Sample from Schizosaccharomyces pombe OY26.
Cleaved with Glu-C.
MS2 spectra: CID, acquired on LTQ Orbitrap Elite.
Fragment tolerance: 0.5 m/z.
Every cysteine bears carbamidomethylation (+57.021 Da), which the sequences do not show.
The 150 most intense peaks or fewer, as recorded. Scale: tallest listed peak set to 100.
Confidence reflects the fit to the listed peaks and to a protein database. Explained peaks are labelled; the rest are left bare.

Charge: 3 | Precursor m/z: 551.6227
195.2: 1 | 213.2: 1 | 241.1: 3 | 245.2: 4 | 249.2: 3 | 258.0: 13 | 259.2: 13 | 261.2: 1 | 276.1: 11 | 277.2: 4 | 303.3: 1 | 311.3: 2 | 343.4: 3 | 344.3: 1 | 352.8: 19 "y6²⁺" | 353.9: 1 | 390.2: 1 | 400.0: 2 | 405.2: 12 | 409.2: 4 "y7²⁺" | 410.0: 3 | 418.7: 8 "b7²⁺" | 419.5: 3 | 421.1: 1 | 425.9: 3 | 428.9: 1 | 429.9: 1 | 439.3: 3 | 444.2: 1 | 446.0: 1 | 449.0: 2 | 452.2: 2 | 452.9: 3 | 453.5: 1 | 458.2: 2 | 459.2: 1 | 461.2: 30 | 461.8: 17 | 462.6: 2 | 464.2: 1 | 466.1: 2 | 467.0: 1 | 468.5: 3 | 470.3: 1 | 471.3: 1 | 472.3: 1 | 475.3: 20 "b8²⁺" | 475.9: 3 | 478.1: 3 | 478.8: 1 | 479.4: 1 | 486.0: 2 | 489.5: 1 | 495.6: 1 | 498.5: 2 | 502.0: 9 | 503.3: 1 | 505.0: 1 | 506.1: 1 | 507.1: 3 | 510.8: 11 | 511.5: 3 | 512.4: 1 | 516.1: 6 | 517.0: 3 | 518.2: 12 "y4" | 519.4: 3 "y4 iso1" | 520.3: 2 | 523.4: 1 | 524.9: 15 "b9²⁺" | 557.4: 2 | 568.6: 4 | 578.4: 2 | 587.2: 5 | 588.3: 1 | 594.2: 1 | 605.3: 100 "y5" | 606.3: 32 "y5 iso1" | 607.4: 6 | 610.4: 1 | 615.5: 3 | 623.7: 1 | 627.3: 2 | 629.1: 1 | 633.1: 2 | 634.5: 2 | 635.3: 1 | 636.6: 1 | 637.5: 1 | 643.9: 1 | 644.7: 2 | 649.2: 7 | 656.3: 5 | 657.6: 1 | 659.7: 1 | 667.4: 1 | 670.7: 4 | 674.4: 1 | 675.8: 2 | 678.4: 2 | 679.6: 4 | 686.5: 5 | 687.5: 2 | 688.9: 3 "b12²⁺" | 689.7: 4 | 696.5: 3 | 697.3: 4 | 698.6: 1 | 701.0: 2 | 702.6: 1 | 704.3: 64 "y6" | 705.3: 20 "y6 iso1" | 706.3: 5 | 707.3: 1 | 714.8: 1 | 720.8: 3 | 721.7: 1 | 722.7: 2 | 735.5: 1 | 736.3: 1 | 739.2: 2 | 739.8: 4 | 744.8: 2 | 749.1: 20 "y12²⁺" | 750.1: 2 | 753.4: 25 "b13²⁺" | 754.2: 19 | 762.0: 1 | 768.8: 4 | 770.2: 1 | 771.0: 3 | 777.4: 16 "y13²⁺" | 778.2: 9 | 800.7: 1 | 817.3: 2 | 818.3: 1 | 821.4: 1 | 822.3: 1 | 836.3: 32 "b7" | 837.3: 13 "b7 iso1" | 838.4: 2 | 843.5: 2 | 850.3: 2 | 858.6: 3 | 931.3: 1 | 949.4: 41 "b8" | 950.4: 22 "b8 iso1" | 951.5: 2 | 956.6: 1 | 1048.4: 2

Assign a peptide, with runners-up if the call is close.
VGWKYSDIVSKLEE 99%

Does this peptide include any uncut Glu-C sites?
Cleavage did not occur after E13; the total is 1.

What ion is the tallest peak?
m/z 605.3 is assigned as y5, that is, the last 5 residues (SKLEE), charge 1+.

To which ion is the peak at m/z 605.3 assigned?
m/z 605.3, ion y5, the last 5 residues (SKLEE), charge 1+.